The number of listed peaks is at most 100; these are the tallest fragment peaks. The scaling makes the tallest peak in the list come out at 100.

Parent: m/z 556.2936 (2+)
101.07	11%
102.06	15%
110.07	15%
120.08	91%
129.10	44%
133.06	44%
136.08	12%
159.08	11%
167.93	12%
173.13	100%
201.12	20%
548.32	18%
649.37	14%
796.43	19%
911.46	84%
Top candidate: TVDFTPLYR
P(correct): 99%
Modified residues: none | Chemical formula: C52H78N12O15 | Monoisotopic mass: 1110.5710 Da | Share of listed intensity explained: 70% | Cleavages seen: 4 of 8 | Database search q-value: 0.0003 | Protein's organism: Vibrio cholerae | Precursor neutral mass: 1110.573 Da | Order not shown by the fragments: T1-V2, P6-R9
Explained peaks: 173.13 is a2, 120.08 is F immonium, 911.46 is y7, 201.12 is b2, 796.43 is y6, 548.32 is y4, 649.37 is y5, 136.08 is Y immonium

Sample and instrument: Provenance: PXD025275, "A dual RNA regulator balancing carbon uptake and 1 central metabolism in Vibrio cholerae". Source organism: Vibrio cholerae O1 biovar El Tor str. N16961. Conditions of this sample: material: cell lysate immunoprecipitate; genotype: wild type with empty vector control; treatment: anti-FLAG pull-down; medium: LB; time: mid-log phase. Protease for the digest: trypsin. Recorded with HCD fragmentation (instrument: Q Exactive Plus).